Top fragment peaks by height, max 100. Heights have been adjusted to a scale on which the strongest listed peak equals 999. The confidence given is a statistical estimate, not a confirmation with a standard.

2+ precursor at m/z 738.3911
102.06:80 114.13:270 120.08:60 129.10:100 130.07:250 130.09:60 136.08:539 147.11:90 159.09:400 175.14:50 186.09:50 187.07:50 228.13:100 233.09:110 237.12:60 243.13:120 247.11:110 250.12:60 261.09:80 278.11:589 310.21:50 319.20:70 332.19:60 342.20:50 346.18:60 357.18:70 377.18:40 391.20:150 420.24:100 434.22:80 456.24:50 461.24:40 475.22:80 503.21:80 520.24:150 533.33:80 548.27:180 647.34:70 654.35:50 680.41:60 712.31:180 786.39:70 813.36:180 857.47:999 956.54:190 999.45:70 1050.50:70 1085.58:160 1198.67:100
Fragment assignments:
102.06,imm(E)
129.10,y1-H2O
130.09,y1-NH3
136.08,imm(Y)
147.11,y1
186.09,internal-QG
228.13,internal-NL
243.13,internal-LE
250.12,a2
261.09,b2-NH3
278.11,b2
310.21,internal-VPL
332.19,y3
342.20,internal-LEV
357.18,internal-NLE
391.20,b3
456.24,internal-NLEV
461.24,y4
503.21,b4-NH3
520.24,b4
548.27,y5
647.34,y6
654.35,internal-PLVSEQ
857.47,y8
956.54,y9
1085.58,y10
1198.67,y11
Shortlist:
1. YNLEVPLVSEQGK | 99%
Theoretical neutral mass: 1474.7668 Da
Error: +0.6 ppm
Cleavages seen: 9 of 12
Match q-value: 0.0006
Protein match: High affinity immunoglobulin gamma Fc receptor I (Fcgr1, P26151)
Location: 331-343
Species: Mus musculus
Residues the ladder does not order: Y1-N2, P6-L7, Q11-G12

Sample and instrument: Sampled organism(s): Mus musculus. Protein digestion was performed with trypsin. The experiment used Q Exactive as its mass spectrometer.